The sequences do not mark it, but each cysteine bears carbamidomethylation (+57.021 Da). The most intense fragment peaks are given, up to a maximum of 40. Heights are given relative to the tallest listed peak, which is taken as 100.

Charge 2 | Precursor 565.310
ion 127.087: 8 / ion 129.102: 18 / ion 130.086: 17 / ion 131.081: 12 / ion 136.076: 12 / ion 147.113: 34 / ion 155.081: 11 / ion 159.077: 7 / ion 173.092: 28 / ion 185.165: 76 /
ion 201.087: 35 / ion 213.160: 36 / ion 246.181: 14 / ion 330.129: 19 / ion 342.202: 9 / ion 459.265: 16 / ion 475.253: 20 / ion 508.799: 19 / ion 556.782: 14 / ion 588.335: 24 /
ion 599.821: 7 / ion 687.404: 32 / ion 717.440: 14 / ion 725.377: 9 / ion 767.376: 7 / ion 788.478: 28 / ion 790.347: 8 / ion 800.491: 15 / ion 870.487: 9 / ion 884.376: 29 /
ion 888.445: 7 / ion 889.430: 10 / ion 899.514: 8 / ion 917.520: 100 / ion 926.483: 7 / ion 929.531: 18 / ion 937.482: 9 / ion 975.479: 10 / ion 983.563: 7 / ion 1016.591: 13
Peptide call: AEEIVLAQEK (confidence 99%)
Molecular formula: C49H84N12O18
Matched intensity: 33%
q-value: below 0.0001
Measured neutral mass: 1128.605 Da
Assignments: 201.087 [b2] | 147.113 [y1] | 687.404 [y6] | 173.092 [a2] | 588.335 [y5] | 475.253 [y4] | 330.129 [b3] | 929.531 [y8] | 129.102 [y1-H2O] | 130.086 [y1-NH3] | 800.491 [y7]
Further peaks fit a co-eluting peptide: LVEAGRPFIK, 2+, precursor 565.34. Ions: 213.160 [b2] | 342.202 [b3] | 717.440 [y6] | 788.478 [y7] | 870.487 [b8] | 917.520 [y8] | 983.563 [b9] | 1016.591 [y9]

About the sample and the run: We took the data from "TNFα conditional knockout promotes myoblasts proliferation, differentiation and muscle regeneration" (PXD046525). The biological material was derived from Mus musculus. The proteins had been digested by trypsin. For these measurements the instrument was Orbitrap Exploris 480 and fragmentation was done by HCD.